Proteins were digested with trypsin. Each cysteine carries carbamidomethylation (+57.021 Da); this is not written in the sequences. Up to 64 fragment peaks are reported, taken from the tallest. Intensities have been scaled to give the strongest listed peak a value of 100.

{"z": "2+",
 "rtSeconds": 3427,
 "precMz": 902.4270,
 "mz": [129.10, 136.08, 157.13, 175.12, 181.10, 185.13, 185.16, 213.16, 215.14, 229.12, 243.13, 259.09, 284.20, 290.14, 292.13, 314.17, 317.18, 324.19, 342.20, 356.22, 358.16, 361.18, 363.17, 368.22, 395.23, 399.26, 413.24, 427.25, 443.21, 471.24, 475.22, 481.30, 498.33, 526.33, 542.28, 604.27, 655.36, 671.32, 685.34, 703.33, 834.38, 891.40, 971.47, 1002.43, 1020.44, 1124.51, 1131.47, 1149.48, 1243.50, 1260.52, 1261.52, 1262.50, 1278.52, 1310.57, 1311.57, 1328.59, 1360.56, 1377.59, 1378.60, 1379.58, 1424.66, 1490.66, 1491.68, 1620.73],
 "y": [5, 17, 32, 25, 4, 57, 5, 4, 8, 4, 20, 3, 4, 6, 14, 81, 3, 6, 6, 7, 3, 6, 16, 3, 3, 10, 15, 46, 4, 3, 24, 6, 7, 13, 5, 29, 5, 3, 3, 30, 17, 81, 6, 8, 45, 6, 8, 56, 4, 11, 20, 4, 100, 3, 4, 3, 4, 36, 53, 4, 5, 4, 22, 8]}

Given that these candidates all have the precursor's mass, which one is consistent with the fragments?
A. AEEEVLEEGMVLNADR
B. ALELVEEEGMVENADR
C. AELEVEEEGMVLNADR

Option: B; peptide: ALELVEEEGMVENADR.

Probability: 99%
Matched peaks:
157.13 a2
175.12 y1
185.13 b2
185.16 internal LV-CO
213.16 internal LV
215.14 internal LE-CO
229.12 internal VE
243.13 internal LE
259.09 internal EE
290.14 y2
314.17 b3
324.19 internal ELV-H2O
342.20 internal ELV
356.22 internal LEL
358.16 internal VEE
361.18 y3
399.26 a4
427.25 b4
471.24 internal ELVE
475.22 y4
526.33 b5
604.27 y5
655.36 b6
703.33 y6
834.38 y7
891.40 y8
1002.43 y9-H2O
1020.44 y9
1131.47 y10-H2O
1149.48 y10
1260.52 y11-H2O
1278.52 y11
1360.56 y12-NH3
1377.59 y12
1378.60 y12 iso1